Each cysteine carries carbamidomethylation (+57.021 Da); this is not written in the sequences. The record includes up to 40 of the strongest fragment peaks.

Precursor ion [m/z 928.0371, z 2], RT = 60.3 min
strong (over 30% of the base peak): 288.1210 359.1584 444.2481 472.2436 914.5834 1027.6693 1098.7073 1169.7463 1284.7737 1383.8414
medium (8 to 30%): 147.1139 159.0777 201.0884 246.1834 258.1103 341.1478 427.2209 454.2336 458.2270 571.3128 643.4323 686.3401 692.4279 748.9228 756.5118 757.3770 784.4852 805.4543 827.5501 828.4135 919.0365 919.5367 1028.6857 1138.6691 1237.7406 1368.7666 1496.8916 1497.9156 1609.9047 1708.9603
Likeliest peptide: TGEAIVDAALSALRQLVK
Match confidence: 0.99
Modified residues: none | Intensity explained: 89% | Measured neutral mass: 1854.060 Da
Assigned peaks:
y1	147.1139
b2	159.0777
EA internal	201.0884
y2	246.1834
GEA internal	258.1103
b3	288.1210
b4-H2O	341.1478
b4	359.1584
a5	444.2481
b5-H2O	454.2336
b5	472.2436
b6	571.3128
y5	643.4323
b7	686.3401
y13 2+	692.4279
y6	756.5118
b8	757.3770
y15 2+	784.4852
b16 2+	805.4543
y7	827.5501
b9	828.4135
y8	914.5834
precursor-H2O 2+	919.0365
precursor-NH3 2+	919.5367
y9	1027.6693
y10	1098.7073
y11	1169.7463
y12	1284.7737
b14	1368.7666
y13	1383.8414
b16	1609.9047
b17	1708.9603

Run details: The sample under study is from Homo sapiens. Protease: trypsin. Note that fragmentation was by HCD.